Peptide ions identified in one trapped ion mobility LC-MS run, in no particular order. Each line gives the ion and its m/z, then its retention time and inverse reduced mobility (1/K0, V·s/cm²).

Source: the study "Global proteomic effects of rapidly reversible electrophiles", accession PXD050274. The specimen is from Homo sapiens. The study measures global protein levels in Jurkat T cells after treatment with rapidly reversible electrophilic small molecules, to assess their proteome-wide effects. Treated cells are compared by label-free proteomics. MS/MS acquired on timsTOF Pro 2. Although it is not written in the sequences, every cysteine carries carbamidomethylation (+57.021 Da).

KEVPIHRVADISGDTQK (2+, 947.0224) RT 19.2 min; 1/K0 = 1.102
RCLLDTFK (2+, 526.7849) RT 28.3 min; 1/K0 = 0.882
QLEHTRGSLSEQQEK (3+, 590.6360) RT 13.9 min; 1/K0 = 0.833
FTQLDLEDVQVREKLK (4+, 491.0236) RT 31.2 min; 1/K0 = 0.753
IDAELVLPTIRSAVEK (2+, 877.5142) RT 38.7 min; 1/K0 = 1.170
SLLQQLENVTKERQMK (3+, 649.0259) RT 35.1 min; 1/K0 = 0.907
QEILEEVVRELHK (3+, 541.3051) RT 37.1 min; 1/K0 = 0.789
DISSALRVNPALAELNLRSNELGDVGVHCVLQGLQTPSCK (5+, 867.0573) RT 45.2 min; 1/K0 = 1.080
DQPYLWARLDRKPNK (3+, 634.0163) RT 27.6 min; 1/K0 = 0.869
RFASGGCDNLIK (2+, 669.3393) RT 21.9 min; 1/K0 = 0.967
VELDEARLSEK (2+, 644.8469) RT 23.0 min; 1/K0 = 0.952
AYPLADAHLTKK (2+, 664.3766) RT 21.3 min; 1/K0 = 1.000
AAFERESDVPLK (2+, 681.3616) RT 23.2 min; 1/K0 = 0.987
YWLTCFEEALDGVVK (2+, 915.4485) RT 52.8 min; 1/K0 = 1.122
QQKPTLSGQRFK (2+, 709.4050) RT 16.5 min; 1/K0 = 0.984
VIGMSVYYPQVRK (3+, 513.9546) RT 30.0 min; 1/K0 = 0.789
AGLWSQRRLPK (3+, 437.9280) RT 22.1 min; 1/K0 = 0.729
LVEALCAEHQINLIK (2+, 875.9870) RT 33.0 min; 1/K0 = 1.157